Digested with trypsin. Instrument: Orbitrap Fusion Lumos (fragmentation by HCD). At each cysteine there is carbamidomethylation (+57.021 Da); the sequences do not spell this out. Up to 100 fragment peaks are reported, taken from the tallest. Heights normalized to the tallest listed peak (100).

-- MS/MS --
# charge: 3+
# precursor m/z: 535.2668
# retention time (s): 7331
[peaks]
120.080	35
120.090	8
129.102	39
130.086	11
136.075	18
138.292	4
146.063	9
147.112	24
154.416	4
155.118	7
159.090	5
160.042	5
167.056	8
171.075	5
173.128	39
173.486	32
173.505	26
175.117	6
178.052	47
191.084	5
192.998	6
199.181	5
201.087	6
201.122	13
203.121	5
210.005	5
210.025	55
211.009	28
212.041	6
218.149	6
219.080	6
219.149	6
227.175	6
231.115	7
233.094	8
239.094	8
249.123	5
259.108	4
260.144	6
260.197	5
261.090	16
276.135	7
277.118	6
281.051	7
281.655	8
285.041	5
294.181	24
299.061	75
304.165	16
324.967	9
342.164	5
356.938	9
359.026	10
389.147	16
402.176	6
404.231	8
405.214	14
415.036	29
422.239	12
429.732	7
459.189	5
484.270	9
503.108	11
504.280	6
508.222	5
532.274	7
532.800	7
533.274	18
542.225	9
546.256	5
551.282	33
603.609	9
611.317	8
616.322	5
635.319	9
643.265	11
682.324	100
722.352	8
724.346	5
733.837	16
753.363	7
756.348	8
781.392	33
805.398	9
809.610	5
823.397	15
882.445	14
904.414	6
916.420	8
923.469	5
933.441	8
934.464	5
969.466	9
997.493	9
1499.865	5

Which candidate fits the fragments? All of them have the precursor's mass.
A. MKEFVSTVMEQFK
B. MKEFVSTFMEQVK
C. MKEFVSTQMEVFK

Best fit: A

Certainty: 99%
Labelled peaks: immonium F at 120.080 | y1-H2O at 129.102 | y1-NH3 at 130.086 | y1 at 147.112 | b2 at 260.144 | y2 at 294.181 | int MEQ at 389.147 | y3-H2O at 404.231 | y3-NH3 at 405.214 | y3 at 422.239 | int KEFV at 504.280 | y4-H2O at 533.274 | y4 at 551.282 | b5 at 635.319 | y5 at 682.324 | b6 at 722.352 | y6 at 781.392 | b7-H2O at 805.398 | b7 at 823.397 | y7 at 882.445 | y8 at 969.466